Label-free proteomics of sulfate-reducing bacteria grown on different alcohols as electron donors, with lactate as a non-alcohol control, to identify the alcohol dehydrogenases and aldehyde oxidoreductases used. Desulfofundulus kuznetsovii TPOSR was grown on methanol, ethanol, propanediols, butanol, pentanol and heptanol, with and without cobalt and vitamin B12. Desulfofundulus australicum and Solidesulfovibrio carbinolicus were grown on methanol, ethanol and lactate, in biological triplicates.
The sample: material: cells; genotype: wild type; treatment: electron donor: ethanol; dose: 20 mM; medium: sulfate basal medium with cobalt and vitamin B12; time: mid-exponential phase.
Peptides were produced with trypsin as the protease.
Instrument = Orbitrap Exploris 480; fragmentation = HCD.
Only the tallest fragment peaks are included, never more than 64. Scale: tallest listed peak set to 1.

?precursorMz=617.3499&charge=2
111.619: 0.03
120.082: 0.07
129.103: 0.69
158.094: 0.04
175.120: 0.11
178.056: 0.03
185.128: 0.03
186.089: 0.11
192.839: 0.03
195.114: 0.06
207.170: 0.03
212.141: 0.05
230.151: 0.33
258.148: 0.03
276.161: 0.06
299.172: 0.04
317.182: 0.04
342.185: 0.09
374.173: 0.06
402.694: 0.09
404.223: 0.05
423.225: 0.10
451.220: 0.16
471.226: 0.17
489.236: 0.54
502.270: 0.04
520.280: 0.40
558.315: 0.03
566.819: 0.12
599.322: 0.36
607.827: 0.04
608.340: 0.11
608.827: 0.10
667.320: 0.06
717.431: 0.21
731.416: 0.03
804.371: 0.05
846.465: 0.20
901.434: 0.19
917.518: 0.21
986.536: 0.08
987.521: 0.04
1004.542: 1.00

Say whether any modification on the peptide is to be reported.
No, nothing to report.

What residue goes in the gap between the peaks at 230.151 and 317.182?
It works out to 87.031, which fits serine (S) (residue mass 87.032).

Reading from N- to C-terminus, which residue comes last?
Residue: arginine (R).

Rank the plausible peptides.
TKSAETLVQTR
Estimated confidence: very high, 99%

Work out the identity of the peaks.
y9	1004.542
b2	230.151
y8	917.518
y6	717.431
y7	846.465
y10^2	566.819
prec-18^2	608.340
y1	175.120
prec-17^2	608.827
y9-18	986.536
y3	404.223
b2-18	212.141
b3	317.182
y1-17	158.094
y9-17	987.521
b3-18	299.172
y10-17^2	558.315